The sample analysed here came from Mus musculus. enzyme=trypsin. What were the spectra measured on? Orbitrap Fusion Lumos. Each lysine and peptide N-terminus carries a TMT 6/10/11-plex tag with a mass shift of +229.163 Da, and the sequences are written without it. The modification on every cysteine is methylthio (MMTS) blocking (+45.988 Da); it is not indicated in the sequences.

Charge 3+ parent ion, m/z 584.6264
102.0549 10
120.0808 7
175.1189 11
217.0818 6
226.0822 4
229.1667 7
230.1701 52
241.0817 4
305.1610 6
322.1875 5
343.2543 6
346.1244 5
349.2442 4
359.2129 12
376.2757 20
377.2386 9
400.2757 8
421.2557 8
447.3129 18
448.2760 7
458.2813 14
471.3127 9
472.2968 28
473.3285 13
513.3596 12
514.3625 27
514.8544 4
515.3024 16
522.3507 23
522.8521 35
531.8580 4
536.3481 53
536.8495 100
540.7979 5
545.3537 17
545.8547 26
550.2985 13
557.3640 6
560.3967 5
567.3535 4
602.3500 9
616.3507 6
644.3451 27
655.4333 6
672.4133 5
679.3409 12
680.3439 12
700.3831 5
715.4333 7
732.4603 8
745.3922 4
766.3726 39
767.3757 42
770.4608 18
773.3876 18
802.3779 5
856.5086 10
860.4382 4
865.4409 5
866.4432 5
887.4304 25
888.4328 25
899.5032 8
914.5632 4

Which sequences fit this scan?
EVGEENVSEEVFR
P(correct): 99%
Could also be: none in contention

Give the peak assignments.
y_1 175.1189; y_2 322.1875; y_3 421.2557; y_4 550.2985; y_5 679.3409; y_6 766.3726; y_7 865.4409; b_1 359.2129; b_2 458.2813; b_3 515.3024; b_4 644.3451; b_5 773.3876; b_6 887.4304; y_2-NH3 305.1610; a_4 616.3507; a_5 745.3922; internal SEE 346.1244; Imm-E 102.0549; Imm-F 120.0808; cleaved tag 230.1701; y_7+i 866.4432; b_6+i 888.4328

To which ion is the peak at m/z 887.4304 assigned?
m/z 887.4304 is due to b_6, that is, the first 6 residues (EVGEEN), charge 1+.

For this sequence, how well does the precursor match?
Theoretical m/z 584.6265; mass error -0.2 ppm.

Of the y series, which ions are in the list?
y1, y2, y3, y4, y5, y6 and y7.